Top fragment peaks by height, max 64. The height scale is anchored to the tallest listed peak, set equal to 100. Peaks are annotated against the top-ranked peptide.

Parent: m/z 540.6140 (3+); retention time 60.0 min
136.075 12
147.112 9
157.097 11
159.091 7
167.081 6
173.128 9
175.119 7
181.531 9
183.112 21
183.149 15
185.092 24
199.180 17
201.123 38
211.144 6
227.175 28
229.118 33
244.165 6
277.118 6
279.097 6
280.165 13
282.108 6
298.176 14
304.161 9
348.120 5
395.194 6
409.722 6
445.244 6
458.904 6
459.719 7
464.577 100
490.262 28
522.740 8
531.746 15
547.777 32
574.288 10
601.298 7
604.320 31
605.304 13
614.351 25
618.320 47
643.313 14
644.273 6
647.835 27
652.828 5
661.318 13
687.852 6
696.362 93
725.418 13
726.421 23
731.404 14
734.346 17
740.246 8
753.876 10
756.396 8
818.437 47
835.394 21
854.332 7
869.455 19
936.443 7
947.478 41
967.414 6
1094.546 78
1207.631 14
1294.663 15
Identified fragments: 157.10 (int(PS-CO)), 167.08 (int(PS-H2O)), 175.12 (y1+), 185.09 (int(PS)), 201.12 (a2+), 229.12 (b2+), 277.12 (int(FE)), 298.18 (a3+), 304.16 (y2+), 395.19 (b4-H2O+), 409.72 (y6++), 445.24 (int(PSIF)), 464.58 (y11+++), 490.26 (y3+), 547.78 (y8++), 574.29 (int(PSIFE)), 601.30 (y4-NH3+), 604.32 (y9++), 618.32 (y4+), 647.84 (y10++), 661.32 (int(PSIFES)), 687.85 (y11-NH3++), 696.36 (y11++), 731.40 (y5+), 753.88 (y12++), 818.44 (y6+), 947.48 (y7+), 1094.55 (y8+), 1207.63 (y9+), 1294.66 (y10+)
Best hit: LDPSIFESLQK(cm)ER [75%]

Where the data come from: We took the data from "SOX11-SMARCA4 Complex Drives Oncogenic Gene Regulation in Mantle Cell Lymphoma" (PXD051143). Organism of origin: Homo sapiens. Sample conditions: strain: JVM2; material: nuclear protein extract; genotype: BioID2 only (control); treatment: doxycycline 0.1 ug/mL and biotin 50 uM; time: 24 h; extract: streptavidin pull-down of biotinylated proteins. Enzymatic digestion was performed using trypsin. Mass spectrometer Orbitrap Fusion Lumos, fragmentation HCD.